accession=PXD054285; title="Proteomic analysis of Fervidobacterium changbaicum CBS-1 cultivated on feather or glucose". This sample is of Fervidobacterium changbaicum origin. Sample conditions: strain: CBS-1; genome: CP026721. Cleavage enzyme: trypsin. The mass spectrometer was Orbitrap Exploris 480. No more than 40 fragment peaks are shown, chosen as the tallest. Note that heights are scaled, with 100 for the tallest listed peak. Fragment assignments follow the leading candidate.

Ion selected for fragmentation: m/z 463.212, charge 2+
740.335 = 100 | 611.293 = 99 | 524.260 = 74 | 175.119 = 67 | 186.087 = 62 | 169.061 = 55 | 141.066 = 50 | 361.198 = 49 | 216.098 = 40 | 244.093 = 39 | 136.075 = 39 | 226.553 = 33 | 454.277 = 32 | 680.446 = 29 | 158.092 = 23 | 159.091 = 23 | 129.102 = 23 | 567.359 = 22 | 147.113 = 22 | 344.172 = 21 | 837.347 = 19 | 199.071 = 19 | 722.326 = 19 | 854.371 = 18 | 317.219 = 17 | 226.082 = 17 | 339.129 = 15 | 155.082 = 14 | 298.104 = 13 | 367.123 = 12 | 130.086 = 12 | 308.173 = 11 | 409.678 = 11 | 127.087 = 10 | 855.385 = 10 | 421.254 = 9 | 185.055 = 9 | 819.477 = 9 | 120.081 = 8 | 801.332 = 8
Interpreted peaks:
m/z 175.119: y1 +R
m/z 361.198: y2 +W
m/z 524.260: y3 +Y
m/z 611.293: y4 +S
m/z 740.335: y5 +E
m/z 854.371: y6 +N
m/z 186.087: b2 +AN
m/z 344.172: y2-NH3
m/z 722.326: y5-H2O
m/z 837.347: y6-NH3
m/z 169.061: b2-NH3
m/z 298.104: b3-NH3
m/z 158.092: a2
m/z 216.098: NE-CO internal
m/z 226.082: NE-H2O internal
m/z 244.093: NE internal
m/z 136.075: imm Y
m/z 159.091: imm W
Ranking: {"ANESYWR": "secure, 99%"}
Calculated monoisotopic mass: 924.4090 Da | Share of listed intensity explained: 67% | Bond coverage: 6 of 6 | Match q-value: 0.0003 | Organism: Fervidobacterium changbaicum | Observed mass: 924.409 Da | Specificity: one end was not made by the enzyme